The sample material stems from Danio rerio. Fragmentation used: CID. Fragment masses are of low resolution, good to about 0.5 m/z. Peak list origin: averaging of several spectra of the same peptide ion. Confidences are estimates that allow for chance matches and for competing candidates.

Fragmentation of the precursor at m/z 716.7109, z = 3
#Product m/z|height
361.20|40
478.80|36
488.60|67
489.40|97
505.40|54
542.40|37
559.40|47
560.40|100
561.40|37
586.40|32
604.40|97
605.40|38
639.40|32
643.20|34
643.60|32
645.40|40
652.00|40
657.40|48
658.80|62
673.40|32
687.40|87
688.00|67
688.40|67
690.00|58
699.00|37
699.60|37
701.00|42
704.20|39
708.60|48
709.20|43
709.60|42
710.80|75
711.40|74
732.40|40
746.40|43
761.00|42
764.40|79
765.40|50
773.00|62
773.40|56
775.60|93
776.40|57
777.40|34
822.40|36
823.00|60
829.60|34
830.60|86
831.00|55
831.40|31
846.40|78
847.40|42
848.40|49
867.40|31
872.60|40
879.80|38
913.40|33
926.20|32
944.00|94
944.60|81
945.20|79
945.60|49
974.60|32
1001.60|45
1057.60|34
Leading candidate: YLDIVLDTLQQASQAQVDK
Confidence in the match: 99%
Mods: none; Elemental formula: C94H154N24O33; Calculated monoisotopic mass: 2147.1110 Da; Explained intensity: 35%; Stretches of unproven order: Y1-I4, L6-Q10, S13-Q14
Matched peaks: 361.20 y3, 489.40 y4, 505.40 b4, 560.40 y5, 561.40 y5 13C, 604.40 b5, 605.40 b5 13C, 652.00 b11++, 687.40 b12++, 773.00 y14++, 775.60 y7, 776.40 y7 13C, 830.60 b15++, 846.40 y8, 847.40 y8 13C, 944.00 b17++, 974.60 y9, 1001.60 b18++